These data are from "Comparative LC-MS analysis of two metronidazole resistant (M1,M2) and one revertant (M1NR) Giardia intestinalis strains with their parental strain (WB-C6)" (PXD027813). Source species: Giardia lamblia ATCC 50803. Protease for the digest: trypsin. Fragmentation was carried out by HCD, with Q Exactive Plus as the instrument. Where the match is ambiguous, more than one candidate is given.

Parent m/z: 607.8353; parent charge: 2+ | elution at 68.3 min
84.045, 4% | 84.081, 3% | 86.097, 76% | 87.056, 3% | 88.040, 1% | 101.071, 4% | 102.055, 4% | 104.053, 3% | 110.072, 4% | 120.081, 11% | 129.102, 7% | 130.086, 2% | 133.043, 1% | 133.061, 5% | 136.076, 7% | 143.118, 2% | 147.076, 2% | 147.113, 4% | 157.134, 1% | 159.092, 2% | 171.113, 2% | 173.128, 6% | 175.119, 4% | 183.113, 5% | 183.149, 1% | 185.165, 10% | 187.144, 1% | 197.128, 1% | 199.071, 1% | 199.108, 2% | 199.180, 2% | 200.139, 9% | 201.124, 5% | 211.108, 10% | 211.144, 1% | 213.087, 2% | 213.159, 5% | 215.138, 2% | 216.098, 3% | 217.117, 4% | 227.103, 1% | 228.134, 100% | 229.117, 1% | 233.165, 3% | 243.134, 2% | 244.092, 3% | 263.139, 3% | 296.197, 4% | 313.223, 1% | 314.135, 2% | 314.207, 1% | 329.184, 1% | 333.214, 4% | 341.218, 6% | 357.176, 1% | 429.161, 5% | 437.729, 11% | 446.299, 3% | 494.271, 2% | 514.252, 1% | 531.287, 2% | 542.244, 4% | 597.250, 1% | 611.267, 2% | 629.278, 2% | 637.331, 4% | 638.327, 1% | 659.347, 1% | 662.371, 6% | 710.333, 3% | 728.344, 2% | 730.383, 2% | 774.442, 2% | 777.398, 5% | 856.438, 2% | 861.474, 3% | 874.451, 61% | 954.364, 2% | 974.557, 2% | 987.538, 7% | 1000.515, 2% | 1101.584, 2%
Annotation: y(1) 147.113 | y(3) 333.214 | y(4) 446.299 | y(6) 662.371 | y(7) 777.398 | y(8) 874.451 | y(8)^2 437.729 | y(9) 987.538 | y(9)^2 494.271 | y(10) 1101.584 | b(2) 228.134 | b(3) 341.218 | y(1)-H2O 129.102 | y(1)-NH3 130.086 | y(8)-H2O 856.438 | b(2)-NH3 211.108 | a(2) 200.139 | a(3) 313.223 | int. LS-CO 173.128 | int. LS-H2O 183.113 | int. IP-CO 183.149 | int. LS 201.124 | int. IP 211.144 | int. PD 213.087 | int. DL 229.117 | int. PDT 314.135 | int. PDTD 429.161 | int. PDTDL 542.244 | int. PDTDLS 629.278 | immonium K-NH3 84.081 | immonium L/I 86.097 | immonium N 87.056 | immonium D 88.040
Candidates:
1. INIPDTDLSVK (prob. 0.99)
Elemental formula: C53H91N13O19
Monoisotopic mass: 1213.6554 Da
Error: +0.5 ppm
Intensity explained: 73%
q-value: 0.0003
Species: Giardia intestinalis
Observed mass: 1213.656 Da